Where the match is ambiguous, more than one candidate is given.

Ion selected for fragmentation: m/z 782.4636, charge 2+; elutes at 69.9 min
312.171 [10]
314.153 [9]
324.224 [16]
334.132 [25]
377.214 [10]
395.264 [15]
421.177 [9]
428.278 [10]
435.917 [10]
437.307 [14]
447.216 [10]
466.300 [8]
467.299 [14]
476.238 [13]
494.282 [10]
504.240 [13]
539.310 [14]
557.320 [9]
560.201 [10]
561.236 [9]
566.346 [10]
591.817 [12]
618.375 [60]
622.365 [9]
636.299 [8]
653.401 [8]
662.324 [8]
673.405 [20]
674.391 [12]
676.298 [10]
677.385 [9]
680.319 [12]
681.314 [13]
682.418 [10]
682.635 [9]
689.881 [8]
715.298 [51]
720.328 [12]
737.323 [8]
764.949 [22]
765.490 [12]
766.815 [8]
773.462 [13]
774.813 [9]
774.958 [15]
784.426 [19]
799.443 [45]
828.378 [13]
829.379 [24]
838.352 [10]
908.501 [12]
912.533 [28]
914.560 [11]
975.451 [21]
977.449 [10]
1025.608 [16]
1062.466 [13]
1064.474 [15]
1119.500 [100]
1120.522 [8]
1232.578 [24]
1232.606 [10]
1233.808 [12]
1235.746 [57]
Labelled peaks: {"y4": 428.278, "y5 +E": 557.320, "y7 +EL": 799.443, "y8 +L": 912.533, "y9 +L": 1025.608, "y11 +PI": 1235.746, "y11++": 618.375, "b5": 539.310, "y12-H2O++": 673.405, "parent-H2O++": 773.462, "PIL internal": 324.224, "PILL internal": 437.307, "PILLE internal": 566.346}
Likeliest peptide: LSQPILLELEAPLK
Assignment confidence: strong
Other candidates: -
Monoisotopic mass: 1562.9283 Da
Intensity explained: 30%
Termini: one end was not made by the enzyme

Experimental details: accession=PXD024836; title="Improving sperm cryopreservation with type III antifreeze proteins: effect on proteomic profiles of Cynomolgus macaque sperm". Recorded for this sample: organism: Macaca fascicularis; material: sperm. Proteins were subjected to digestion with trypsin. Instrument used: timsTOF Pro.